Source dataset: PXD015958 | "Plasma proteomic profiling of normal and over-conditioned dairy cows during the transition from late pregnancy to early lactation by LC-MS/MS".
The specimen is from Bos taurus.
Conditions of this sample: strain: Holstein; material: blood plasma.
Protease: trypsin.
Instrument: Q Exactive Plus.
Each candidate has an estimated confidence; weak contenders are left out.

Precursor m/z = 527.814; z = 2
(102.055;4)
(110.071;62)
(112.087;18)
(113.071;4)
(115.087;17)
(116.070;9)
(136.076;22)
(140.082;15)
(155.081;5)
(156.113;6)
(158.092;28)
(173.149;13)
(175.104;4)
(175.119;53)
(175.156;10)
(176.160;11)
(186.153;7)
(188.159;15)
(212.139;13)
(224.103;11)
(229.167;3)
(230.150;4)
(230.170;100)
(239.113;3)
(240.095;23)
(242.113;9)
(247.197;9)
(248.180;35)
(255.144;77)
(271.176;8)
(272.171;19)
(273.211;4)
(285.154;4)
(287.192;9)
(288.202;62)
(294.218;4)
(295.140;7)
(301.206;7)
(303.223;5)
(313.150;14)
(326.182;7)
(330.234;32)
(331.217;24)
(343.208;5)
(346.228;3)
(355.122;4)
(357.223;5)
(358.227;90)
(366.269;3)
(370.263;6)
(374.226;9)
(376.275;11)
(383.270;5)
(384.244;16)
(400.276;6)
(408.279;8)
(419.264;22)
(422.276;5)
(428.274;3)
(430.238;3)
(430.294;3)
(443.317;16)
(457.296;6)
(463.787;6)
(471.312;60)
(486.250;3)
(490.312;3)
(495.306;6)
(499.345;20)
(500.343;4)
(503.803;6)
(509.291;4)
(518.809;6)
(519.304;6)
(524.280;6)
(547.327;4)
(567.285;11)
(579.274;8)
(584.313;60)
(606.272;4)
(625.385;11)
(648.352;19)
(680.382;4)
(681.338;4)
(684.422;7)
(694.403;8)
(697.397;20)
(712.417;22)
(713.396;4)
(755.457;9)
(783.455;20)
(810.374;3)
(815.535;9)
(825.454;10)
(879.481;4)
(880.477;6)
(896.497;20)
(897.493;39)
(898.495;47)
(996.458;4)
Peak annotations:
112.087,immonium R-NH3
158.092,y1-NH3
175.119,y1
230.170,cleaved tag
326.182,y3-NH3
343.208,y3
400.276,b2
430.238,y4
443.317,a3
471.312,b3
518.809,precursor-H2O++
519.304,precursor-NH3++
567.285,y6-NH3
584.313,y6
625.385,b5
684.422,a6
694.403,b6-H2O
712.417,b6
Candidates, best first:
1. [TMT6plex]-VAAPGSPAR: weak
2. [TMT6plex]-QLPSQPR: weak
Different peptides fit this precursor.